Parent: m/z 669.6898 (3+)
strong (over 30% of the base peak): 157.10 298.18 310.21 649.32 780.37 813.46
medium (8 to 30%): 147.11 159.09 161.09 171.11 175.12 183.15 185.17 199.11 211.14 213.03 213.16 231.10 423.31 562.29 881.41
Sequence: GVSPLVLVPTYTMSTSQAR (prob. 90%)
Modified residues: none
Error: -1.5 ppm
Matched intensity: 44%
Observed mass: 2006.048 Da
Identified fragments: b2 157.10; y1 175.12; internal SPL 298.18; internal PLV 310.21; y5 562.29; y6 649.32; y7 780.37; y8 881.41

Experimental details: Taxonomy: Microbacterium sp. Sample details: strain: HG3. Proteins were proteolysed with trypsin. Spectrometer: Q Exactive HF.